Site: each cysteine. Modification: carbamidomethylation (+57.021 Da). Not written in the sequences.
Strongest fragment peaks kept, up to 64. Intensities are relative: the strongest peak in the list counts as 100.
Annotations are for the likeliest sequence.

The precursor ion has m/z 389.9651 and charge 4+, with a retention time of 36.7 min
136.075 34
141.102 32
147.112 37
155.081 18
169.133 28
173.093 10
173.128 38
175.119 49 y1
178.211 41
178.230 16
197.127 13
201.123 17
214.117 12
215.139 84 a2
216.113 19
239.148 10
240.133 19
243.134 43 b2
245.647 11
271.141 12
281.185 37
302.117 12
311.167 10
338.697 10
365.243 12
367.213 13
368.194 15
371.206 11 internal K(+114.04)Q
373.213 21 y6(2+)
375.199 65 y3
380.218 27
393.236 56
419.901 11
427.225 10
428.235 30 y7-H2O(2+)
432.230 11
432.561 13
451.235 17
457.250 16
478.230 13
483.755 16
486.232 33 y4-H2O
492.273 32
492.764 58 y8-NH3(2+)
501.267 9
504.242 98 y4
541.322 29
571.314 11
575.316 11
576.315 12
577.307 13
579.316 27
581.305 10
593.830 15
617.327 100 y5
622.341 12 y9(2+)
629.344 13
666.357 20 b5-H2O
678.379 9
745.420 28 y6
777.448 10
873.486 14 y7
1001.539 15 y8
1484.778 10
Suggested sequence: LEAK(+114.04)QQKLEAER
Conf.: 99%
Also possible: none found
PTMs: a diglycine remnant of ubiquitin on K4 | Formula: C65H113N21O23 | Theoretical neutral mass: 1555.8318 Da | Precursor mass error: -0.3 ppm | Explained intensity: 44% | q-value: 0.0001 | From protein: Small integral membrane protein 11 (SMIM11, P58511) | Position in protein: 38-49 | Protein's organism: Homo sapiens | Measured neutral mass: 1555.831 Da

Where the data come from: The sample under study is from Homo sapiens. The digesting enzyme was trypsin. Instrument: Orbitrap Fusion Lumos (fragmentation by HCD).